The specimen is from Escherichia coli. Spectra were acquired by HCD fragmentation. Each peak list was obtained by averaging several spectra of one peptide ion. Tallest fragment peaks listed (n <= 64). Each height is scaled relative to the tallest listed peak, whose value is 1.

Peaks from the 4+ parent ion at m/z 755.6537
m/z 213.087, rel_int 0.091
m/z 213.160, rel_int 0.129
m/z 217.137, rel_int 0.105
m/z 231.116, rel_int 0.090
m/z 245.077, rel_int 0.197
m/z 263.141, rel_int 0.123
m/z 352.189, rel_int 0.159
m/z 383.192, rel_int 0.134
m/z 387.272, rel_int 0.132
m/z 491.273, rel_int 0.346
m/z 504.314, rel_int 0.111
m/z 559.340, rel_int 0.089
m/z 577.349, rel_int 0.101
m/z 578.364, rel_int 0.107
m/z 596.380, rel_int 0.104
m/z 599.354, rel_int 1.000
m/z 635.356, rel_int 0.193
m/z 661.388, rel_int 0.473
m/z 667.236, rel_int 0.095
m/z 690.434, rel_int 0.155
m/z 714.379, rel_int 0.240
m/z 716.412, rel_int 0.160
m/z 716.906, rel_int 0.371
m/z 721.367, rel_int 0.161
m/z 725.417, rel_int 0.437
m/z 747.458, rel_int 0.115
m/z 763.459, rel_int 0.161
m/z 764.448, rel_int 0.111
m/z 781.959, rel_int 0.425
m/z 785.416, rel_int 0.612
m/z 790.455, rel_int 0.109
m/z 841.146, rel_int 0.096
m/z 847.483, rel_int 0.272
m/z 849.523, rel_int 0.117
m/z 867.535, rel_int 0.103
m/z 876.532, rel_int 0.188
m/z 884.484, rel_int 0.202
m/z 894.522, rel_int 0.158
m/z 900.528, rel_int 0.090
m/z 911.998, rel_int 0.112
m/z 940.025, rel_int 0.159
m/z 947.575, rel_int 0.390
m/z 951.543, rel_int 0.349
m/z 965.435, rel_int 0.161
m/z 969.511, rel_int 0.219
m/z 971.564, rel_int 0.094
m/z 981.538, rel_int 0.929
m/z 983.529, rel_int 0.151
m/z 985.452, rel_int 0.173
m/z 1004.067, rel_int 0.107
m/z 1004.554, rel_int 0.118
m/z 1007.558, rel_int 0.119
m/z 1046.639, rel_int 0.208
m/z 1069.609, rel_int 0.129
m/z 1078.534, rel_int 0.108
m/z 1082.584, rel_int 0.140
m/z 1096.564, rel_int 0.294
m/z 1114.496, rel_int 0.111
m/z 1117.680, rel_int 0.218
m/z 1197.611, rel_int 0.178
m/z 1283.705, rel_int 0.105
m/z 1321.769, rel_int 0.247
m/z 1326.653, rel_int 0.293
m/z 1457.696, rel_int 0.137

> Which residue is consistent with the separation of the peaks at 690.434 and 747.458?
The observed gap, 57.024, agrees with the residue mass of glycine (G), 57.021.

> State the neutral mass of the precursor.
3018.586 Da, which is the difference m/z − 1.00728 multiplied by 4.

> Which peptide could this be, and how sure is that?
1. IVGIHGIGFGMDEMLQGFAVALKMGATKK - 0.99

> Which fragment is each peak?
504.314: y5; 635.356: y6; 763.459: y7; 876.532: y8; 947.575: y9; 1046.639: y10; 1117.680: y11; 559.340: y11++; 1321.769: y13; 661.388: y13++; 725.417: y14++; 781.959: y15++; 847.483: y16++; 911.998: y17++; 969.511: y18++; 213.160: b2; 577.349: b6; 690.434: b7; 747.458: b8; 894.522: b9; 951.543: b10; 1082.584: b11; 1197.611: b12; 1326.653: b13; 1457.696: b14; 716.412: y14-H2O++; 716.906: y14-NH3++; 245.077: int(DE)

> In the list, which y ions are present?
y5, y6, y7, y8, y9, y10, y11, y13, y14, y15, y16, y17 and y18.

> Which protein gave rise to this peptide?
Glutathione reductase (gor, P06715), residues 402 to 430.